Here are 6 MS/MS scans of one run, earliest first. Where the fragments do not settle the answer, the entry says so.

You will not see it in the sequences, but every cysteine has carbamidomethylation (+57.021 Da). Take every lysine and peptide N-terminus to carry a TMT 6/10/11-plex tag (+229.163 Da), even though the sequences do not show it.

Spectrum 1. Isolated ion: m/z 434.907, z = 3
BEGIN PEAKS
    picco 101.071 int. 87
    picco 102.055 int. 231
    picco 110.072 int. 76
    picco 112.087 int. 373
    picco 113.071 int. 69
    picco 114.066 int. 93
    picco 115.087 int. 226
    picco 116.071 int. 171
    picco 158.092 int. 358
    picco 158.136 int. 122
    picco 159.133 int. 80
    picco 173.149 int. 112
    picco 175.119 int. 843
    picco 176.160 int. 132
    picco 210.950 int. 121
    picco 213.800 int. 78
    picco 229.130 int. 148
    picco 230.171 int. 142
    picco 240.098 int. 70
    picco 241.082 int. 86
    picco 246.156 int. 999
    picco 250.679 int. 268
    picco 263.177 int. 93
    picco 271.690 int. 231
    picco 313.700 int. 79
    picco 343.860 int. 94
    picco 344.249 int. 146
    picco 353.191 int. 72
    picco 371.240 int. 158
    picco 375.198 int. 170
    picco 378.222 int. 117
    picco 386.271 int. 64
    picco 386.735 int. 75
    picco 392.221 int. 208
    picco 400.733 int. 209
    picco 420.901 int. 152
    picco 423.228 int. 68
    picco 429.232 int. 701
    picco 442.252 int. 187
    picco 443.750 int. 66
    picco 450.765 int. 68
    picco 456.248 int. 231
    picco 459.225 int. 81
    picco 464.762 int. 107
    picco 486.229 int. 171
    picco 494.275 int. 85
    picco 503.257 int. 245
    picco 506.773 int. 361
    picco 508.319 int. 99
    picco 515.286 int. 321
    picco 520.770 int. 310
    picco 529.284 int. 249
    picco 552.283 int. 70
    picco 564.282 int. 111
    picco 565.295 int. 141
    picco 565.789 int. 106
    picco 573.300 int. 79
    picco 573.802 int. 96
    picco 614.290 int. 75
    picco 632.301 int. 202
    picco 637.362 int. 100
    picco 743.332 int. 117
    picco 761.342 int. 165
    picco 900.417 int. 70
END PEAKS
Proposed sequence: RREEQEAR [99%]
Formula: C49[13C]4H92N19[15N]O18; Cleavages seen: 7 of 7; Protein: MAP7 domain-containing protein 1 (Map7d1, A2AJI0); Residues: 658-665; Taxon: Mus musculus
Peaks accounted for: 101.071 = Q immonium, 102.055 = E immonium, 112.087 = R-17 immonium, 158.092 = y1-17, 175.119 = y1, 229.130 = y2-17, 230.171 = tag ion, 246.156 = y2, 263.177 = b2-17^2+, 271.690 = b2^2+, 375.198 = y3, 386.271 = b1, 392.221 = b4-17^2+, 400.733 = b4^2+, 429.232 = precursor-17^3+, 456.248 = b5-17^2+, 459.225 = y7^2+, 464.762 = b5^2+, 486.229 = y4-17, 503.257 = y4, 520.770 = b6-17^2+, 529.284 = b6^2+, 614.290 = y5-18, 632.301 = y5, 743.332 = y6-18, 761.342 = y6, 900.417 = y7-17

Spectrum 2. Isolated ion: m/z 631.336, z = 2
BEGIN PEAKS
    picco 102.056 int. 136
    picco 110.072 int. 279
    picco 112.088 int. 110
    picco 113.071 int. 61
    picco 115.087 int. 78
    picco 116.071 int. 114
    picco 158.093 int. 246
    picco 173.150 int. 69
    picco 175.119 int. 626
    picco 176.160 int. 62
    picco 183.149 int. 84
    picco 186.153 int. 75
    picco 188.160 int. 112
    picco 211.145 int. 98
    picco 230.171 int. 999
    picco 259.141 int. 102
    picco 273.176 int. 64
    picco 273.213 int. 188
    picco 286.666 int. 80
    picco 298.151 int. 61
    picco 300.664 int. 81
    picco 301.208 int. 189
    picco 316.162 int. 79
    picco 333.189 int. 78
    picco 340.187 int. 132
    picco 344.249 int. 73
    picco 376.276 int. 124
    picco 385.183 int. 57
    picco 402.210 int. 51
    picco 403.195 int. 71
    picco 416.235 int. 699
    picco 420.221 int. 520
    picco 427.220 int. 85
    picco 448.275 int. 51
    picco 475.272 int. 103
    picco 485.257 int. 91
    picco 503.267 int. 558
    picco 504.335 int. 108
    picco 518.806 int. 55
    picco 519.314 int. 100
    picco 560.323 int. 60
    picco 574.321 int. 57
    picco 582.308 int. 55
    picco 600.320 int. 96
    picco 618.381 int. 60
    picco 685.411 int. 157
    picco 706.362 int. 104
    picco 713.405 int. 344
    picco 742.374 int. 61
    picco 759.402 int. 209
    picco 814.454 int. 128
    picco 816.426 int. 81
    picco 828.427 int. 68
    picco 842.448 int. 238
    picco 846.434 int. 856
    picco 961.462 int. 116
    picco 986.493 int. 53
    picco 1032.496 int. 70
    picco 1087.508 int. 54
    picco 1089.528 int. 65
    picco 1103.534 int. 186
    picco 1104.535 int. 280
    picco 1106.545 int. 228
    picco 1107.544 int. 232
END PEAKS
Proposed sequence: ADSPLESGTR [99%]
Formula: C49[13C]4H89N14[15N]O20; Cleavages seen: 9 of 9; Protein: Glycosylphosphatidylinositol-anchored high density lipoprotein-binding protein 1 (Gpihbp1, Q9D1N2); Residues: 153-162; Taxon: Mus musculus
Peaks accounted for: 102.056 = E immonium, 112.088 = R-17 immonium, 158.093 = y1-17, 175.119 = y1, 183.149 = internal PL-28, 211.145 = internal PL, 230.171 = tag ion, 259.141 = y2-17, 273.213 = a1, 301.208 = b1, 316.162 = y3-17, 333.189 = y3, 340.187 = internal PLE, 402.210 = y4-18, 403.195 = y4-17, 416.235 = b2, 420.221 = y4, 427.220 = internal SPLE, 475.272 = a3, 485.257 = b3-18, 503.267 = b3, 582.308 = b4-18, 600.320 = b4, 685.411 = a5, 713.405 = b5, 742.374 = y7-17, 759.402 = y7, 814.454 = a6, 828.427 = y8-18, 842.448 = b6, 846.434 = y8, 961.462 = y9, 986.493 = b8

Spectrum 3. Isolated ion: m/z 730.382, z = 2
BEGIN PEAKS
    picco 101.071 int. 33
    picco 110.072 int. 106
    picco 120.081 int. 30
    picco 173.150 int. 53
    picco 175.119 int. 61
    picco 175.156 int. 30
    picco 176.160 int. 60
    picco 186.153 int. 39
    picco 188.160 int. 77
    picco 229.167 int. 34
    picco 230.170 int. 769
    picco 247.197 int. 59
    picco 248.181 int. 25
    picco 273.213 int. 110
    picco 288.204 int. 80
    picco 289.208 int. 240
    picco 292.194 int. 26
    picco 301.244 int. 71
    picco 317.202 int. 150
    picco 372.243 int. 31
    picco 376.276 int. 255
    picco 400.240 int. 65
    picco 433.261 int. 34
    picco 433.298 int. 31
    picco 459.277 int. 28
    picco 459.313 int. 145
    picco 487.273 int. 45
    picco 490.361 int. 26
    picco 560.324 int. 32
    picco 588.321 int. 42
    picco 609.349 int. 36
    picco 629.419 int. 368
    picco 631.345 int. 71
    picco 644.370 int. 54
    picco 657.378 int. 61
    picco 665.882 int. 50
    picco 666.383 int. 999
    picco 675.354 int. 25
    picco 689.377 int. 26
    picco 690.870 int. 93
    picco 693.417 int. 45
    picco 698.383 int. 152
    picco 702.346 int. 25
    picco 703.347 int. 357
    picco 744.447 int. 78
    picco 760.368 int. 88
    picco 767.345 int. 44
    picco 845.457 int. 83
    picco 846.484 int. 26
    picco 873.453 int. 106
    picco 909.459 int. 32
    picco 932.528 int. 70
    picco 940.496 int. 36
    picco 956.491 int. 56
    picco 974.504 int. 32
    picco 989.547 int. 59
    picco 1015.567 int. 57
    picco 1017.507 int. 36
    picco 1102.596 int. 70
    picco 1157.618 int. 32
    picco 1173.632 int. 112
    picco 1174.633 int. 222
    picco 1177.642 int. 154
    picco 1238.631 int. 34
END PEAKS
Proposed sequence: SM[Oxidation]STDGLM[Oxidation]K [90%]
Formula: C54[13C]8H108N12[15N]2O21S2; Cleavages seen: 3 of 8; Protein: Citrate synthase, mitochondrial (Cs, Q9CZU6); Residues: 451-459; Taxon: Mus musculus
Peaks accounted for: 230.170 = tag ion, 289.208 = a1, 317.202 = b1, 376.276 = y1, 400.240 = b2-64, 459.313 = y2-64, 487.273 = b3-64, 588.321 = b4-64, 629.419 = y4-64, 693.417 = y4, 698.383 = precursor-64^2+, 703.347 = b5-64, 744.447 = y5-64, 760.368 = b6-64, 767.345 = b5, 873.453 = b7-64, 932.528 = y7-64

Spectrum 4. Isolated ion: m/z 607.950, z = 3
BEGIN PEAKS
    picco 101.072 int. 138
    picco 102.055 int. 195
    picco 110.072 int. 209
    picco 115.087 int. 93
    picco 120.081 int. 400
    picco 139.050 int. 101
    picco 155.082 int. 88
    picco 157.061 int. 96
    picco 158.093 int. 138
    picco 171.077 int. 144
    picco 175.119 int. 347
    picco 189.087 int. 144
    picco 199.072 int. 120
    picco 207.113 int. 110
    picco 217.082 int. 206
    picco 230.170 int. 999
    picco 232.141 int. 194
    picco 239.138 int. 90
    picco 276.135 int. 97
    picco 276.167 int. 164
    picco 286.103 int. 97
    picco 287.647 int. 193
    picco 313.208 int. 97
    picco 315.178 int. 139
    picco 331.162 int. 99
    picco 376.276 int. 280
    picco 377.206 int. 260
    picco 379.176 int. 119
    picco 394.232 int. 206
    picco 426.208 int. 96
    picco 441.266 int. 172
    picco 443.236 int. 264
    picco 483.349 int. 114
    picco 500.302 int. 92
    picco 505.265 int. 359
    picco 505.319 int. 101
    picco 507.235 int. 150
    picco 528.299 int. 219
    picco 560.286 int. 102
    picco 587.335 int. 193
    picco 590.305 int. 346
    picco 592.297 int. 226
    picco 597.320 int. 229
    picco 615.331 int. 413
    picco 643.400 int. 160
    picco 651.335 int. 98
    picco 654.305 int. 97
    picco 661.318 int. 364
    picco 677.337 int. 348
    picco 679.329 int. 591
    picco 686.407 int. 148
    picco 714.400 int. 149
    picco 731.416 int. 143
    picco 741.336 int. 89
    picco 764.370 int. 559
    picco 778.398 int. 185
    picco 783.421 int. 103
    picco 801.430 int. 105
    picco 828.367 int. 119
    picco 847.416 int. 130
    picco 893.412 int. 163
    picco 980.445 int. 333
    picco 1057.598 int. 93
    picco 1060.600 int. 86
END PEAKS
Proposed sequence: M[Oxidation]QSSVSESSFQM[Oxidation]GR [99%]
Formula: C70[13C]4H121N20[15N]O28S2; Cleavages seen: 12 of 13; Protein: Synaptopodin-2 (Synpo2, Q91YE8); Residues: 538-551; Taxon: Mus musculus
Peaks accounted for: 101.072 = Q immonium, 102.055 = E immonium, 120.081 = F immonium, 158.093 = y1-17, 175.119 = y1, 230.170 = tag ion, 232.141 = y2, 315.178 = y3-64, 377.206 = b1, 379.176 = y3, 441.266 = b2-64, 443.236 = y4-64, 505.265 = b2, 507.235 = y4, 528.299 = b3-64, 590.305 = y5-64, 592.297 = b3, 615.331 = b4-64, 651.335 = a4, 654.305 = y5, 661.318 = b4-18, 677.337 = y6-64, 679.329 = b4, 714.400 = b5-64, 741.336 = y6, 764.370 = y7-64, 778.398 = b5, 801.430 = b6-64, 828.367 = y7, 847.416 = b6-18, 893.412 = y8-64, 980.445 = y9-64

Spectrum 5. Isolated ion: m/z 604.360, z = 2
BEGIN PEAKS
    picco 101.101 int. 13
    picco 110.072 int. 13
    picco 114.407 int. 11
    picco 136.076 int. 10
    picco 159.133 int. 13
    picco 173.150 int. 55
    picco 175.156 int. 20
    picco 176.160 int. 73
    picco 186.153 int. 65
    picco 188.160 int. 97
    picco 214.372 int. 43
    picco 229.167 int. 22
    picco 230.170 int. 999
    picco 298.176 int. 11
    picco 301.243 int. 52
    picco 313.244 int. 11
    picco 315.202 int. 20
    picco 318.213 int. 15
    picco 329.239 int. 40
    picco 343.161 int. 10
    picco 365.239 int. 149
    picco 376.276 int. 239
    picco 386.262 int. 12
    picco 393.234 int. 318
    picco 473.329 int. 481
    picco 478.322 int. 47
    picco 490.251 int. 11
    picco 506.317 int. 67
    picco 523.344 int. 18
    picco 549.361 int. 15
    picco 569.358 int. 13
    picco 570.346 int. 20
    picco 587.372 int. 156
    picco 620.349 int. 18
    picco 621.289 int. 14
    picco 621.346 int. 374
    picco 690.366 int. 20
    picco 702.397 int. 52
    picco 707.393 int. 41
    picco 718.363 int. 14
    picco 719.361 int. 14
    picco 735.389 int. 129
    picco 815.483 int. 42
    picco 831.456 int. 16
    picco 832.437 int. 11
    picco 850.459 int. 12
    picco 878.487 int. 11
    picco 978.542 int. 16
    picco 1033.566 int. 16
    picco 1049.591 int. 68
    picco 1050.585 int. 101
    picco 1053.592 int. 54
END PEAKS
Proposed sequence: YLDGGPK [75%]
Peaks accounted for: 136.076 = Y immonium, 230.170 = tag ion, 343.161 = internal LDGG, 365.239 = a1, 376.276 = y1, 393.234 = b1, 473.329 = y2, 478.322 = a2, 506.317 = b2, 569.358 = y4-18, 570.346 = y4-17, 587.372 = y4, 621.346 = b3, 702.397 = y5, 707.393 = a5, 735.389 = b5, 815.483 = y6, 832.437 = b6

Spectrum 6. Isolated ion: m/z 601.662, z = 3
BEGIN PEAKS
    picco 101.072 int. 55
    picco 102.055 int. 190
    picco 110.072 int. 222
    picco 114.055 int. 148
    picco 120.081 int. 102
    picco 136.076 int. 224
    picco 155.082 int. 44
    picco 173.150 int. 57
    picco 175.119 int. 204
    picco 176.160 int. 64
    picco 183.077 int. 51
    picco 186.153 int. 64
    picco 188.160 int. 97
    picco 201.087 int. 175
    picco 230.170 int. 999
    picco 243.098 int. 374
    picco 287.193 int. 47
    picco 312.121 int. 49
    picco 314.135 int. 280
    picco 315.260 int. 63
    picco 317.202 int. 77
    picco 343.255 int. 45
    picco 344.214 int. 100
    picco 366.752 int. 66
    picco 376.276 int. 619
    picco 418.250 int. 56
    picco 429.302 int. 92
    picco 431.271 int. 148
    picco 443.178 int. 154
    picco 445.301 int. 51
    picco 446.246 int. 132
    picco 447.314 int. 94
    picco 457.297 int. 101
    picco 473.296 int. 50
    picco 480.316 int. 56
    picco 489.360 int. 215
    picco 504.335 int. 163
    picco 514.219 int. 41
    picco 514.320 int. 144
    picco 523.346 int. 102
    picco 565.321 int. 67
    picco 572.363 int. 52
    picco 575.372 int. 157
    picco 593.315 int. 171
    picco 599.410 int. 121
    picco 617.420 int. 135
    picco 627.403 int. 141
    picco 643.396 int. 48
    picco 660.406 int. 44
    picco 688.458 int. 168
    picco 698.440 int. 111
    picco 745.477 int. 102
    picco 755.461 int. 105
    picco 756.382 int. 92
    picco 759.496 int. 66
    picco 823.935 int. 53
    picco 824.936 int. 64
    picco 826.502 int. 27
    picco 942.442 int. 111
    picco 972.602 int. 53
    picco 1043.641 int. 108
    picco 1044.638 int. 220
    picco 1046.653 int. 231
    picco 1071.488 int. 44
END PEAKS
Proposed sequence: SEFYADEISKR [99%]
Formula: C75[13C]8H129N17[15N]2O25; Cleavages seen: 7 of 10
Peaks accounted for: 102.055 = E immonium, 120.081 = F immonium, 136.076 = Y immonium, 175.119 = y1, 230.170 = tag ion, 317.202 = b1, 366.752 = y4^2+, 418.250 = a2, 431.271 = y5^2+, 446.246 = b2, 565.321 = a3, 593.315 = b3, 756.382 = b4, 942.442 = b6, 1071.488 = b7
Apparently also in the isolation window: GGLGLAGAK/2 at m/z 601.39, with 344.214 = b2, 376.276 = y1, 447.314 = y2, 457.297 = b3, 504.335 = y3, 514.320 = b4, 575.372 = y4, 627.403 = b5, 688.458 = y5, 698.440 = b6, 745.477 = y6, 755.461 = b7, 826.502 = b8

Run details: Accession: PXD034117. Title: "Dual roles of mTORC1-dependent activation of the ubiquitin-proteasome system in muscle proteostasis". Origin (species): Mus musculus. The sample: material: skeletal muscle. Digestion enzyme: trypsin. Mass spectrometer: Q Exactive HF.